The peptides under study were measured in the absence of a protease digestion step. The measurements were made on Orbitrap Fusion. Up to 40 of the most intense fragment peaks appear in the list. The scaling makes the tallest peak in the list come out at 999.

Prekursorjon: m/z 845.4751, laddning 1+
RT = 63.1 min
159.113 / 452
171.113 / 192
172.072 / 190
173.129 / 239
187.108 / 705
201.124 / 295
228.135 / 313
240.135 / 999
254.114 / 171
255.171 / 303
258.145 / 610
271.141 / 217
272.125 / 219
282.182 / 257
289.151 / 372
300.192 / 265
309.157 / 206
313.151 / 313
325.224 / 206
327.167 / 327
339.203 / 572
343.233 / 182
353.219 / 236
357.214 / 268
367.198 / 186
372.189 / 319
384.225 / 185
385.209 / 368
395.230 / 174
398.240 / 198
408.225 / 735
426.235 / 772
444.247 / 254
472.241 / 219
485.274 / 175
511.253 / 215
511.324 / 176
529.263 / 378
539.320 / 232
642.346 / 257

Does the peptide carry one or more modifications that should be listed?
No, nothing to report.

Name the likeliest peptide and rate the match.
SVIGSLNGV
Confidence in the match: 99%

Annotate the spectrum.
int(IGS-H2O) 240.135, b5-H2O 426.235, b2 187.108, int(IGS) 258.145, b4-H2O 339.203, a2 159.113, y6-NH3 529.263, y3 289.151, y4-NH3 385.209, int(GSLN) 372.189, b4 357.214, b3 300.192, y7-NH3 642.346, b5 444.247, b6-H2O 539.320, y5-NH3 472.241, y3-H2O 271.141, y4-H2O 384.225